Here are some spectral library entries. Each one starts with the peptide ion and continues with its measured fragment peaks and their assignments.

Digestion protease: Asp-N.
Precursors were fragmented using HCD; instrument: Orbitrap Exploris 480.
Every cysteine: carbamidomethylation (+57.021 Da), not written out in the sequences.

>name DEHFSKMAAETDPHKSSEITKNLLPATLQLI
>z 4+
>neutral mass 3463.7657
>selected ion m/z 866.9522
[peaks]
129.103 [18]
129.115 [8]
132.102 [35] "y1"
136.076 [11]
140.713 [9]
169.134 [10]
187.145 [15]
199.181 [9]
213.501 [8]
215.139 [9]
226.987 [9]
235.120 [11]
242.150 [37]
245.186 [60] "y2"
252.134 [32] "int. PAT-H2O"
270.145 [16] "int. PAT"
288.931 [9]
333.541 [9]
343.198 [12] "int. TLQ"
355.235 [30] "y3-H2O"
373.246 [9] "y3"
382.137 [19] "b3"
383.230 [12] "int. LPAT"
424.110 [10]
460.694 [9]
493.278 [10]
511.289 [33] "int. PATLQ"
529.204 [15] "b4"
616.237 [14] "b5"
624.277 [11] "b11++"
666.377 [10]
674.887 [16]
676.966 [12]
681.784 [19] "b12++"
682.286 [20] "b12++ 13C"
713.349 [17]
714.990 [15]
717.604 [10]
741.365 [14]
741.617 [16]
744.338 [15] "b6"
745.870 [13]
746.618 [10]
752.914 [14]
759.815 [11]
791.032 [9]
800.960 [12]
809.452 [23]
809.848 [11]
809.954 [26]
828.728 [13] "b22+++"
862.894 [16] "b15++"
889.096 [13]
894.430 [11]
894.782 [12]
895.446 [12]
904.117 [28] "b24+++"
904.450 [70] "b24+++ 13C"
930.025 [12]
930.526 [18]
931.793 [16]
946.411 [16] "b8"
949.473 [11]
950.795 [12]
951.156 [12]
956.469 [22]
957.138 [12]
960.140 [22] "b26+++"
960.815 [24]
984.495 [15]
987.820 [29]
989.964 [10]
993.827 [28] "b27+++"
995.711 [10]
1014.947 [16]
1025.522 [12]
1031.172 [11]
1031.523 [16] "b28+++"
1037.522 [22]
1070.988 [22] "b19++"
1074.196 [17] "b29+++"
1074.546 [37]
1121.514 [13] "b20++"
1167.566 [14]
1299.125 [13] "b23++"
1348.752 [12]
1355.656 [33] "b24++"
1362.567 [100] "b12"
1840.492 [10]
1881.522 [11]
3547.756 [13]
ID confidence: 0.99